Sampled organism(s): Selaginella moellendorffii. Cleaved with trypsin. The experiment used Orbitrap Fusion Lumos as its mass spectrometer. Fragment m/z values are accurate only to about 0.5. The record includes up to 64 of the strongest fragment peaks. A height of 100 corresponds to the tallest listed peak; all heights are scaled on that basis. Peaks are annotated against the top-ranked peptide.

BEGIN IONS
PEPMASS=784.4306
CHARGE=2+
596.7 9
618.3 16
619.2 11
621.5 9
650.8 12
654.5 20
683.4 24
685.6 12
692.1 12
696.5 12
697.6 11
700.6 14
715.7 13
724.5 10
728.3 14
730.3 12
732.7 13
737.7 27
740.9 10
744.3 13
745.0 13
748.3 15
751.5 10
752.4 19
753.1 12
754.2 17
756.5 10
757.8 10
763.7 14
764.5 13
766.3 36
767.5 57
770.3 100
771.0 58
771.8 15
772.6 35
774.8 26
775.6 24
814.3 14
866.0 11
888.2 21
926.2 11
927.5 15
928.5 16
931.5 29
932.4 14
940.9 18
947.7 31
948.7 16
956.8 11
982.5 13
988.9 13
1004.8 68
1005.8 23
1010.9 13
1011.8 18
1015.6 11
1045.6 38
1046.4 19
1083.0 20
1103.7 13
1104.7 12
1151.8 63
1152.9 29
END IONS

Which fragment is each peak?
y7+ (737.7), y9+ +PI (947.7), y10+ +G (1004.8), y11+ +F (1151.8), b6+ (621.5), b7-H2O+ (700.6), y9+ isotope (948.7), y11+ isotope (1152.9)

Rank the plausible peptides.
LFGVFGPISSAVVM(ox)K [0.99]

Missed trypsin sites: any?
No missed cleavages.

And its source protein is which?
Polyadenylate-binding protein (SELMODRAFT_269256, D8SVF1), residues 211 to 225.